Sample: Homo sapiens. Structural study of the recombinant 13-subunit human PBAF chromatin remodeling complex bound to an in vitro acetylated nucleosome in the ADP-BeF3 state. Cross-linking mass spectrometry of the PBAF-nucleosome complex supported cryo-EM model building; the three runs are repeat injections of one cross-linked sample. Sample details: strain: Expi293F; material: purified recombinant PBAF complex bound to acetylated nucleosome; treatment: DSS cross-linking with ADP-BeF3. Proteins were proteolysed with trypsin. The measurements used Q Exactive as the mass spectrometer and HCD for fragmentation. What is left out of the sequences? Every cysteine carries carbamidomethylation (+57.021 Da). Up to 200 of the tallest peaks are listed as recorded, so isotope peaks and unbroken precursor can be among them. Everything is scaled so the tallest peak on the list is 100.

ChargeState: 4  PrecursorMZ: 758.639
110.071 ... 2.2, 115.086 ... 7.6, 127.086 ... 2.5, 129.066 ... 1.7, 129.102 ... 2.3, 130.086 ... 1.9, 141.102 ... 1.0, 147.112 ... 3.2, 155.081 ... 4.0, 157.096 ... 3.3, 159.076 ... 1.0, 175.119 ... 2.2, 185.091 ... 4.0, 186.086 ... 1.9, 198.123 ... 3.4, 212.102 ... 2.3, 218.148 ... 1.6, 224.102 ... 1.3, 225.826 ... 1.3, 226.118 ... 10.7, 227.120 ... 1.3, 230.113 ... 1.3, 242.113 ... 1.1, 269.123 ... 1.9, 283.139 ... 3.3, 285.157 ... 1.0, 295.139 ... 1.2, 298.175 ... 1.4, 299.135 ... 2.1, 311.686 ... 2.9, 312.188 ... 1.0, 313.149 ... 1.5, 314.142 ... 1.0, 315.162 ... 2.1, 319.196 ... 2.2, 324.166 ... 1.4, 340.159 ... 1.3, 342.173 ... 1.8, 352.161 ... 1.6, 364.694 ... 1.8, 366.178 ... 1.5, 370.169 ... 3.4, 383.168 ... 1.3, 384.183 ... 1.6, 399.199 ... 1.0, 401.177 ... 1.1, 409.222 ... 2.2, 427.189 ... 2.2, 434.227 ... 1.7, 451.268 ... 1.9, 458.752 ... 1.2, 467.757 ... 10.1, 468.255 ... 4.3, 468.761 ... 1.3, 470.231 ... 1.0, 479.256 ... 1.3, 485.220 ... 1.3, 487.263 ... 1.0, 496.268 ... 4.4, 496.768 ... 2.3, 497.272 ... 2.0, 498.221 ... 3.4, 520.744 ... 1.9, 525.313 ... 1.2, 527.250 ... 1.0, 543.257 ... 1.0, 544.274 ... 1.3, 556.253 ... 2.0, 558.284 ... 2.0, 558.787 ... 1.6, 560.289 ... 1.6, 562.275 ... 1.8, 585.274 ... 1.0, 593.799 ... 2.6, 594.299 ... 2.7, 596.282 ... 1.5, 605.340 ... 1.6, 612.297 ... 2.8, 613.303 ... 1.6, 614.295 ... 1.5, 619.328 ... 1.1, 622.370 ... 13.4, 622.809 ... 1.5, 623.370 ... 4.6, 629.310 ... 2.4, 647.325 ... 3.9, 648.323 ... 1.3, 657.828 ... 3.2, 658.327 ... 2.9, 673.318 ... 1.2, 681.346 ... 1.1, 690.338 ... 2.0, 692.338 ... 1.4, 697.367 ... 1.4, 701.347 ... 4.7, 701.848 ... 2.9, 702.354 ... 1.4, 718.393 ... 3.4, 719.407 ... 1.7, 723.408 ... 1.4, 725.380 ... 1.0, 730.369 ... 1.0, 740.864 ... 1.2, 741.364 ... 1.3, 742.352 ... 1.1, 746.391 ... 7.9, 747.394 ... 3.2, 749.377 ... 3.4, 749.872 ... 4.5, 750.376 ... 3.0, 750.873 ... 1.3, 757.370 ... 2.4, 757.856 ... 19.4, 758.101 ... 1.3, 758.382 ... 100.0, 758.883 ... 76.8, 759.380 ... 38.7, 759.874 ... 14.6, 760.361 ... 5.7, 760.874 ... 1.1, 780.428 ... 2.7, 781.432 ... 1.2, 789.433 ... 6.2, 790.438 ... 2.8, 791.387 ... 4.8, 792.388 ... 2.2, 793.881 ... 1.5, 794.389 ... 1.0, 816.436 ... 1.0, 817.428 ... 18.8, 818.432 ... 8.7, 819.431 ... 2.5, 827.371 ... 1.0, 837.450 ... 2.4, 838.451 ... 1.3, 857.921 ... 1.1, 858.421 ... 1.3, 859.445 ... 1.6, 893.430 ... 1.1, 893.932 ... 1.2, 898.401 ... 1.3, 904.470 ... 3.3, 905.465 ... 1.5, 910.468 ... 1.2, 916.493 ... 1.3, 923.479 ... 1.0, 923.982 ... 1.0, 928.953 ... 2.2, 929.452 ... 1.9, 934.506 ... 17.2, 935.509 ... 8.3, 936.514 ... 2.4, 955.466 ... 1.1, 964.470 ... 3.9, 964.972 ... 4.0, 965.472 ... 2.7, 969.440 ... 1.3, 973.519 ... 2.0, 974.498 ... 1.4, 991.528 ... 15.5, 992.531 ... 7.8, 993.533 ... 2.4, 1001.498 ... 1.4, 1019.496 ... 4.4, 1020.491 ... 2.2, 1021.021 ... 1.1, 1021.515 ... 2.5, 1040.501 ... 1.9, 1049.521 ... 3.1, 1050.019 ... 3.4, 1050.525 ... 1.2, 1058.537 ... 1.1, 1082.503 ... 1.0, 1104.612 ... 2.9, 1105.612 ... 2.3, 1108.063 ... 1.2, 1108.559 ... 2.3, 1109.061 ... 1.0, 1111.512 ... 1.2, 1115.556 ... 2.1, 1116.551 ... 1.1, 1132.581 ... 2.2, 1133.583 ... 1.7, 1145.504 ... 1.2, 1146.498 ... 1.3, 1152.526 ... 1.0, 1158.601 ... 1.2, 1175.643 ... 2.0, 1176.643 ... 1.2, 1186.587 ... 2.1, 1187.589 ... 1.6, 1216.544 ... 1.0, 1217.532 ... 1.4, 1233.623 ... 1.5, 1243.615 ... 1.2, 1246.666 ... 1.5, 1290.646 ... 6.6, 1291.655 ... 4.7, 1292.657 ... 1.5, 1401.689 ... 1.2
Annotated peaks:
y1 +R	175.119
y5	525.313
y6 +P	622.370
y6²⁺	311.686
y7 +T	723.408
y8 +G	780.428
y9 +G	837.450
y10 +P	934.506
y10²⁺	467.757
y11 +G	991.528
y11²⁺	496.268
y12 +L	1104.612
y13 +A	1175.643
y14 +A	1246.666
y21²⁺	859.445
y23²⁺ +GA	923.479
y28²⁺	1108.063
b5	560.289
b6 +S	647.325
b6²⁺	324.166
b7 +V	746.391
b8 +A	817.428
b8²⁺	409.222
b10 +PS	1001.498
b11 +G	1058.537
b12 +G	1115.556
b12²⁺	558.284
b13 +A	1186.587
b13²⁺	593.799
b14 +G	1243.615
b15²⁺ +A	657.828
b16 +S	1401.689
b16²⁺	701.347
b19²⁺ +GGA	793.881
b21²⁺ +GA	857.921
b22²⁺ +A	893.430
b23²⁺ +A	928.953
b24²⁺ +A	964.470
b25²⁺ +L	1021.021
b26²⁺ +G	1049.521
y4-NH3	451.268
y6-NH3	605.340
y10-H2O	916.493
y10-H2O²⁺	458.752
y11-H2O	973.519
y11-NH3	974.498
y11-H2O²⁺	487.263
y13-NH3	1158.601
b5-NH3	543.257
b6-H2O	629.310
b6-H2O²⁺	315.162
b7-H2O²⁺	364.694
b16-H2O²⁺	692.338
b18-H2O²⁺	749.377
b24-H2O²⁺	955.466
b26-H2O²⁺	1040.501
a6	619.328
a7	718.393
a8	789.433
int(GP-CO)	127.086
int(AG)	129.066
int(GP)	155.081
int(PS-CO)	157.096
int(AS)	159.076
int(PS)	185.091
int(GGA)	186.086
int(GPG)	212.102
int(PSG-H2O)	224.102
int(PSG)	242.113
int(GPGG)	269.123
int(AAAA)	285.157
int(PSGG)	299.135
int(APSG)	313.149
int(PSGGA)	370.169
int(PSGGAG)	427.189
y6²⁺ M+1	312.188
y10²⁺ M+1	468.255
y10²⁺ M+2	468.761
y11²⁺ M+1	496.768
y11²⁺ M+2	497.272
b12²⁺ M+1	558.787
b13²⁺ M+1	594.299
y6 M+1	623.370
b6 M+1	648.323
b15²⁺ M+1	658.327
b16²⁺ M+1	701.848
b16²⁺ M+2	702.354
b7 M+1	747.394
b18-H2O²⁺ M+1	749.872
b18-H2O²⁺ M+2	750.376
b18-H2O²⁺ M+3	750.873
y8 M+1	781.432
a8 M+1	790.438
b19²⁺ M+1	794.389
b8 M+1	818.432
b8 M+2	819.431
y9 M+1	838.451
b21²⁺ M+1	858.421
b22²⁺ M+1	893.932
y23²⁺ M+1	923.982
b23²⁺ M+1	929.452
y10 M+1	935.509
y10 M+2	936.514
b24²⁺ M+1	964.972
b24²⁺ M+2	965.472
y11 M+1	992.531
y11 M+2	993.533
b25²⁺ M+1	1021.515
b26²⁺ M+1	1050.019
b26²⁺ M+2	1050.525
y12 M+1	1105.612
y28²⁺ M+1	1108.559
y28²⁺ M+2	1109.061
b12 M+1	1116.551
y13 M+1	1176.643
b13 M+1	1187.589
Hits:
1. RAGFQSVAPSGGAGASGGAGAAAALGPGGTPGPPVR, 0.99
Mods: none | Theoretical neutral mass: 3030.5384 Da | Matched intensity: 45% | Bond coverage: 24 of 35 | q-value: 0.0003 | Organism: Homo sapiens | Neutral mass: 3030.527 Da | Order not fixed by the main ion series: R1-Q5, P9-S10, G17-A19, G20-A21, G32-V35